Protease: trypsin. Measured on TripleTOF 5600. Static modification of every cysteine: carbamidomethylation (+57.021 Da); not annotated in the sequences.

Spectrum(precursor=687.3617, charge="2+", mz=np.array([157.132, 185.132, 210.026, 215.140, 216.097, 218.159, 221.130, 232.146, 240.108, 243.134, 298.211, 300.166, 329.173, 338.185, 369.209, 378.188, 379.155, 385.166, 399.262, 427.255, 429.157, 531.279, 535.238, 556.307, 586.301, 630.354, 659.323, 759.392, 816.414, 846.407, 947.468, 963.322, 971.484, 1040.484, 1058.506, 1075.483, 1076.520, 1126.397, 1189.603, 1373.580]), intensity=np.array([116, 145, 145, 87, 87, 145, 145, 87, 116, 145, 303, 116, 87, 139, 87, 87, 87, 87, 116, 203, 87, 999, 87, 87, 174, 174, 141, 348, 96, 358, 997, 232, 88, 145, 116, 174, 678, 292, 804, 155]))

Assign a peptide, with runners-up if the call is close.
AILETSEVPSEAK (secure)

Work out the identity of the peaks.
y5: 531.279
y9: 947.468
y11: 1189.603
y10: 1076.520
y8: 846.407
y7: 759.392
b3: 298.211
b4: 427.255
y11-H2O++: 586.301
y6: 630.354
b2: 185.132
internal-LE: 243.134
a2: 157.132
a4: 399.262
y10-H2O: 1058.506
internal-LE-CO: 215.140

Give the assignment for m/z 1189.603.
Peak at m/z 1189.603, assigned y11: the last 11 residues (LETSEVPSEAK), charge 1+.

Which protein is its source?
Testis expressed 13A (TEX13A, I3L6Y2), residues 52 to 64; the same sequence is also encoded elsewhere (other genes: 6).

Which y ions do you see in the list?
y5, y6, y7, y8, y9, y10 and y11.